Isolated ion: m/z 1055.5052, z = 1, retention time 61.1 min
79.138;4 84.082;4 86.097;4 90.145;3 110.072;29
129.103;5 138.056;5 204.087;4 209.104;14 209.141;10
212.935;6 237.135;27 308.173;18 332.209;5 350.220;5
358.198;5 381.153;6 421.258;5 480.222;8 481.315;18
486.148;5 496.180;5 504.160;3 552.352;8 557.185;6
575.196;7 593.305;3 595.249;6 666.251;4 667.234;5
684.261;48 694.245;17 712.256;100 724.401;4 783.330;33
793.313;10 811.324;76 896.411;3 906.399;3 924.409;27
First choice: SEDGDAHVLL, probability 99%
Modifications: none; Formula: C44H70N12O18; Calculated monoisotopic mass: 1054.4931 Da; Intensity explained: 87%; Bond coverage: 6 of 9; From protein: Proline-, glutamic acid- and leucine-rich protein 1 (PELP1, Q8IZL8); Organism: Homo sapiens; Measured neutral mass: 1054.498 Da; Residues the ladder does not order: S1-D3, G4-D5
Peaks accounted for: {"712.26": "b7", "811.32": "b8", "684.26": "a7", "783.33": "a8", "110.07": "immonium H", "924.41": "b9", "237.14": "int. HV", "308.17": "int. AHV", "481.32": "y4", "694.25": "b7-H2O", "209.10": "int. AH", "793.31": "b8-H2O", "209.14": "int. HV-CO", "552.35": "y5", "575.20": "b6", "557.19": "b6-H2O", "381.15": "int. GDAH", "350.22": "int. HVL", "486.15": "b5-H2O", "421.26": "int. AHVL", "724.40": "y7", "86.10": "immonium L/I", "504.16": "b5", "896.41": "a9", "906.40": "b9-H2O"}

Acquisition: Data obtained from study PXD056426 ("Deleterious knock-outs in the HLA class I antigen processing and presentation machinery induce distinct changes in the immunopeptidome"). The sample originates from Homo sapiens. The study examines how knocking out single genes of the HLA class I antigen processing and presentation machinery (B2M, TAP1, TAP2, TAPBP, IRF2, PDIA3, ERAP1, GANAB, SPPL3, CANX, CALR) in isogenic HAP1 cells changes the presented immunopeptidome compared with wild type cells. Three biological replicates per clone were immunoprecipitated for HLA-I peptides and measured by DDA and DIA, alongside shotgun proteomics. The sample: strain: HAP1; material: cultured cells; extract: HLA class I immunopeptides (W6/32 immunoprecipitation). The analysis was done without digesting the sample with a protease. Acquisition details: instrument Q Exactive HF, fragmentation HCD.